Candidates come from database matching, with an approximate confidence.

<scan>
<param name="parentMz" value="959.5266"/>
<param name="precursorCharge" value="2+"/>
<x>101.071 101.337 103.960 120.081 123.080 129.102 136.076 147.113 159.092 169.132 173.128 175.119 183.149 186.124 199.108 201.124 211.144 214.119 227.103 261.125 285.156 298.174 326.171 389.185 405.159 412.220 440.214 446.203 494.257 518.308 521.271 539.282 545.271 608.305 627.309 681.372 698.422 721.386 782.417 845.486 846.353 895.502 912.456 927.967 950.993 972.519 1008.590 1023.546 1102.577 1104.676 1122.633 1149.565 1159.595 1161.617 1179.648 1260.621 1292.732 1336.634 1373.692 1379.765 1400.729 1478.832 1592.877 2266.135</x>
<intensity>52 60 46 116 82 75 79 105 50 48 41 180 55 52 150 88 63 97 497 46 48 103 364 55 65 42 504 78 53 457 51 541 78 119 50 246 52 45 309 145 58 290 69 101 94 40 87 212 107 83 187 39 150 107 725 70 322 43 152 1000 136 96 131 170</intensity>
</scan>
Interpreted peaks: [(175.119, "y1 +R"), (518.308, "y4 +PFV"), (681.372, "y5 +Y"), (782.417, "y6 +T"), (895.502, "y7 +L"), (1008.590, "y8 +L"), (1122.633, "y9 +N"), (1179.648, "y10 +G"), (1292.732, "y11 +L"), (1379.765, "y12 +S"), (1478.832, "y13 +V"), (1592.877, "y14 +N"), (227.103, "b2 +[Delta:H(2)C(2)]-EA"), (326.171, "b3 +V"), (440.214, "b4 +N"), (539.282, "b5 +V"), (1023.546, "b10"), (1400.729, "b13 +LTY"), (521.271, "b5-H2O"), (608.305, "b6-H2O"), (721.386, "b7-H2O"), (199.108, "a2"), (298.174, "a3"), (412.220, "a4"), (173.128, "int. SL-CO"), (186.124, "int. VN-CO"), (201.124, "int. SL"), (214.119, "int. VN"), (261.125, "int. YP"), (285.156, "int. AVN"), (120.081, "imm F"), (136.076, "imm Y")]
Possible peptides:
1) [Delta:H(2)C(2)]-EAVNVSLGNLLTYPFVR, 0.90
Cleavages seen: 13 of 16; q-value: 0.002

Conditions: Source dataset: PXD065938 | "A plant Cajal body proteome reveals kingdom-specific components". Sample: Nicotiana benthamiana. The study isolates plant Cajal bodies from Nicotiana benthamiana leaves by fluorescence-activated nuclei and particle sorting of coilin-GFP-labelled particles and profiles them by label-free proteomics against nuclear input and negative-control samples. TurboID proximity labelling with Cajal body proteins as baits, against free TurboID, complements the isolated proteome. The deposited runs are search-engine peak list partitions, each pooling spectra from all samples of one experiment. Formaldehyde-fixed leaves; FANS then FAPS of CoilinA-GFP particles, ultracentrifugation; or TurboID biotin labelling with streptavidin enrichment. SDS-PAGE in-gel digestion, C18 StageTips; nanoLC-MS/MS on Exploris 480 (top20 HCD) or Q Exactive HF (top7). Enzymatic digestion was performed using trypsin. These are deconvoluted peaks, so an ion of higher charge, the precursor included, can appear at its 1+ m/z.